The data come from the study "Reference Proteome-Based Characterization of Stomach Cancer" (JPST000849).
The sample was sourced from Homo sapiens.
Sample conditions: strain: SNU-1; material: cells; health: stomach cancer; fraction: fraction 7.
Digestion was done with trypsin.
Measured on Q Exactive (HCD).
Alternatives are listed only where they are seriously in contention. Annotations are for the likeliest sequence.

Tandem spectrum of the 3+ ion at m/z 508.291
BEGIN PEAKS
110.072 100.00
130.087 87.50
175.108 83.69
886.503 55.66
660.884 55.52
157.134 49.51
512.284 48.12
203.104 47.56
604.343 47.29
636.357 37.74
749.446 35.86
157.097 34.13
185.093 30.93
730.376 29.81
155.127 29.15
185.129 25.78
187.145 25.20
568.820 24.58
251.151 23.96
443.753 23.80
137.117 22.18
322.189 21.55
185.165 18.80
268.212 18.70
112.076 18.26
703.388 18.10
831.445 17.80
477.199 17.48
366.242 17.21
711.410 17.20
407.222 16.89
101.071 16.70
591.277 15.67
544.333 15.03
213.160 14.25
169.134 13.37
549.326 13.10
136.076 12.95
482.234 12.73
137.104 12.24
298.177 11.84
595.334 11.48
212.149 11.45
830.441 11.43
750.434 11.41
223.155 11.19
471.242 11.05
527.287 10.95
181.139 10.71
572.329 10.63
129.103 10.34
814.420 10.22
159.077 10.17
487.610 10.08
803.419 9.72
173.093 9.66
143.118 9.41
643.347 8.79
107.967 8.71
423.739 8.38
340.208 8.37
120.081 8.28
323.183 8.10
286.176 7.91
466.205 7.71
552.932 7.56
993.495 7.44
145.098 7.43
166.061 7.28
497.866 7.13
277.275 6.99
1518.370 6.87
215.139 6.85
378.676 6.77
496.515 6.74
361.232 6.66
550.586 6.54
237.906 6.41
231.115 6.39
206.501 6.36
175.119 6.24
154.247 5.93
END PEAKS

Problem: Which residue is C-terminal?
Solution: Lysine, K.

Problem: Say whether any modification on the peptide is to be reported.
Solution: Yes - a heavy SILAC label on K14.

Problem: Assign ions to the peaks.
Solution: 110.07 = imm(H); 137.12 = y1-H2O+; 155.13 = y1+; 157.13 = LA-CO internal; 175.11 = a2+; 185.09 = b2-H2O+; 185.13 = LA internal; 187.15 = TL-CO internal; 203.10 = b2+; 215.14 = TL internal; 223.16 = LH-CO internal; 251.15 = LH internal; 268.21 = y2+; 286.18 = TLA internal; 298.18 = b3-H2O+; 322.19 = ALH internal; 443.75 = y8++; 512.28 = y9++; 549.33 = y5+; 568.82 = y10++; 595.33 = y11-H2O++; 604.34 = y11++; 636.36 = y6+; 660.88 = y12++; 711.41 = y13++; 749.45 = y7+; 886.50 = y8+

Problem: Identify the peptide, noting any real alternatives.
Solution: TTLALHHLSSGHLK[Label:13C(6)15N(2)]
Match confidence: 0.99

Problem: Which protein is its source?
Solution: ER membrane protein complex subunit 1 (EMC1, Q8N766), residues 149 to 162.

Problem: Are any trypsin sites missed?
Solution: Zero.